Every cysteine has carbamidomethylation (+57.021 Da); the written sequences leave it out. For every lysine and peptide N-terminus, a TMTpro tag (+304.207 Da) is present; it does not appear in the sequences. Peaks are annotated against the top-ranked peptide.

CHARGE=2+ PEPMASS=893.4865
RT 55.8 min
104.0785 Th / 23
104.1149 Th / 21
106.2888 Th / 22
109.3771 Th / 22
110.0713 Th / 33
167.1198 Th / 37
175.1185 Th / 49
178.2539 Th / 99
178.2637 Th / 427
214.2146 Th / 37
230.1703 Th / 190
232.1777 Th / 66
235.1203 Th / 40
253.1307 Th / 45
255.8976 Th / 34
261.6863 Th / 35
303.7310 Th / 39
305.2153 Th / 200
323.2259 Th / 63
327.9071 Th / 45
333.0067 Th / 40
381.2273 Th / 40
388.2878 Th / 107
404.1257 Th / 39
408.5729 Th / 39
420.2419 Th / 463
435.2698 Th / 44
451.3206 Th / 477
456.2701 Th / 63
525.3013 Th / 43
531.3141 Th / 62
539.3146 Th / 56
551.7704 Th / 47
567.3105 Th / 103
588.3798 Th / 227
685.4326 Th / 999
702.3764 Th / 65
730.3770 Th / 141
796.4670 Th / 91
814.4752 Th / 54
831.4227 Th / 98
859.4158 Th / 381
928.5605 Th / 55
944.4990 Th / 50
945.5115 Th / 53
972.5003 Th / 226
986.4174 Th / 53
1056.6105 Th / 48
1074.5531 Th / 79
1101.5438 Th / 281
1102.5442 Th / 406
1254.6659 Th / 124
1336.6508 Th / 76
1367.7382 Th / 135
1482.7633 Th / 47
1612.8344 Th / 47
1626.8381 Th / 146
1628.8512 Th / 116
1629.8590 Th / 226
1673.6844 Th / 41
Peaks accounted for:
451.3206	y1
588.3798	y2
685.4326	y3
814.4752	y4
1056.6105	y6
420.2419	b1
567.3105	b2
730.3770	b3
859.4158	b4
972.5003	b5
1101.5438	b6
796.4670	y4-H2O
539.3146	a2
702.3764	a3
831.4227	a4
235.1203	int. PH
110.0713	immonium H
305.2153	cleaved tag
Proposed sequence: DFYELEPHK 99%
Mass error: -0.6 ppm; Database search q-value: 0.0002; Order not fixed by the main ion series: none

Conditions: The sample originates from Mus musculus. Recorded for this sample: material: heart. Digestion enzyme: trypsin. Measured on Orbitrap Fusion Lumos (HCD).